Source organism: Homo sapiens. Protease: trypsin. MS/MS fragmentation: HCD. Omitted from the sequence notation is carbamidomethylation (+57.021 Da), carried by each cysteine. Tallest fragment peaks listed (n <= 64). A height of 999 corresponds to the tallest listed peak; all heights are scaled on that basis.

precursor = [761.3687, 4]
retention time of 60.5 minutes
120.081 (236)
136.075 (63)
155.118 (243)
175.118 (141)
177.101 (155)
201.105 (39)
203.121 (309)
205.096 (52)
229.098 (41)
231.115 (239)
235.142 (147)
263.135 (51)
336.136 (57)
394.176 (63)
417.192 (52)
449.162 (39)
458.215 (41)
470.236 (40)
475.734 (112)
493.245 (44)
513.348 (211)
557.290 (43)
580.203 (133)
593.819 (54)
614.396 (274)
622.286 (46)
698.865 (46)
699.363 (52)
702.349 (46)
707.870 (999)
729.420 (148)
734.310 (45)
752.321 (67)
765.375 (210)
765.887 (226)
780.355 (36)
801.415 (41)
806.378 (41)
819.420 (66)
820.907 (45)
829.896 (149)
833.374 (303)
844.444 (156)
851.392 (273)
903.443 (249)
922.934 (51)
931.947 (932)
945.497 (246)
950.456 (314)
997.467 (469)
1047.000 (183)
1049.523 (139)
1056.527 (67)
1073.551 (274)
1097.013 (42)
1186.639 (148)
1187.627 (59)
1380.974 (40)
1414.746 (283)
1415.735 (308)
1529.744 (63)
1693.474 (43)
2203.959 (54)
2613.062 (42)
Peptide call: VMYVEGTAVVMGFEDPMLQTDDTPIKR (very strong)
Formula: C133H212N32O43S3; Error: -3.0 ppm; Explained intensity: 82%; Backbone bonds with an ion: 21 of 26; Taxon: Homo sapiens; Order not shown by the fragments: V1-M2, G6-T7, P16-M17, P24-K26
Labelled peaks:
707.870	y12++
931.947	y16++
997.467	y17++
950.456	b9+
203.121	a2+
833.374	b8-H2O+
1414.746	y12+
614.396	y5+
1073.551	y9+
851.392	b8+
903.443	y15++
945.497	y8+
231.115	b2+
120.081	immonium F
513.348	y4+
765.375	y13++
1047.000	y18++
844.444	y7+
177.101	int GF-CO
829.896	y14++
729.420	y6+
1186.639	y10+
235.142	int YV-CO
175.118	y1+
1049.523	b10+
1056.527	y9-NH3+
394.176	b3+
1529.744	y13+
136.075	immonium Y
336.136	int MGF
593.819	y10++
699.363	y12-NH3++
205.096	int GF
263.135	int YV
922.934	y16-H2O++
622.286	b5+
698.865	y12-H2O++
820.907	y14-H2O++
493.245	b4+
229.098	int PM
201.105	int PM-CO
449.162	int GFED
780.355	b7+